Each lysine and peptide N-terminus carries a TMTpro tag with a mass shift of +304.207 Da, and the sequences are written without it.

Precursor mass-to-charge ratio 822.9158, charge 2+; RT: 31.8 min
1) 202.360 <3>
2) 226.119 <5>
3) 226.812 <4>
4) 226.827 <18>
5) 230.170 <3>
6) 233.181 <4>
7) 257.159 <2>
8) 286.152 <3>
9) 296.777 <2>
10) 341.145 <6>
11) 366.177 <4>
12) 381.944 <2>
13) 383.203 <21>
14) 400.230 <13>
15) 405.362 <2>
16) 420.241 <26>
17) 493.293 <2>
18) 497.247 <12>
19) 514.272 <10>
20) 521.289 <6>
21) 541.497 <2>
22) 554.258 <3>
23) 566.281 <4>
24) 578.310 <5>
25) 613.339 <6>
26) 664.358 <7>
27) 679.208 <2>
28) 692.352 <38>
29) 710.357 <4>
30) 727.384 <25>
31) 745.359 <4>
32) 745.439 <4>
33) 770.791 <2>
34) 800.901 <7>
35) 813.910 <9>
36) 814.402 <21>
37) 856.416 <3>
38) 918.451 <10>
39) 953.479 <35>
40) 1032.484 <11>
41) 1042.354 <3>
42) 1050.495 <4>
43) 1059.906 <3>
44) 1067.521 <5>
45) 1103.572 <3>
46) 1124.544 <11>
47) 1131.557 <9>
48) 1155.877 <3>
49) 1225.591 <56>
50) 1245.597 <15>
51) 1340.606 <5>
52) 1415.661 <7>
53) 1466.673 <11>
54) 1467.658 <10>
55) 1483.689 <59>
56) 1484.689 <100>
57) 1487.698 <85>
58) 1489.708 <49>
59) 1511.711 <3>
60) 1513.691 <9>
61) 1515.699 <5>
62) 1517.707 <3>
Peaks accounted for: {"y3": 400.230, "y4": 514.272, "y5": 613.339, "y6": 727.384, "y8": 953.479, "y9": 1067.521, "y10": 1124.544, "y11": 1225.591, "b1": 420.241, "b2": 521.289, "b3": 578.310, "b4": 692.352, "b6": 918.451, "b7": 1032.484, "b8": 1131.557, "b9": 1245.597, "y2-NH3": 286.152, "y3-NH3": 383.203, "y4-NH3": 497.247, "y6-NH3": 710.357, "y9-NH3": 1050.495, "y10-NH3++": 554.258, "a2": 493.293, "a4": 664.358, "precursor-H2O++": 813.910, "precursor-NH3++": 814.402, "int. PQ": 226.119, "int. NPE": 341.145}
First choice: DTGNPENVNPQR (prob. 99%)
Modifications: only the fixed ones
Chemical formula: C61[13C]7H110N20[15N]2O25
Theoretical neutral mass: 1643.8188 Da
Error: -1.1 ppm
Matched intensity: 47%
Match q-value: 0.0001
From protein: Xaa-Pro aminopeptidase (pepP, Q6MN88)
Protein positions: 333-344
Taxon: Bdellovibrio bacteriovorus
Order taken from the database: P5-E6, P10-R12

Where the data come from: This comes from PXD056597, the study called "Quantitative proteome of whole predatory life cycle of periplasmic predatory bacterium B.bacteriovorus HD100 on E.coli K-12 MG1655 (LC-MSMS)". Species of origin: Bdellovibrio bacteriovorus HD100. Recorded for this sample: strain: HD100 and K-12 MG1655; material: cell pellet; genotype: wild type; medium: Ca/HEPES buffer. Protease for the digest: trypsin. Instrument for these spectra: Orbitrap Fusion Lumos.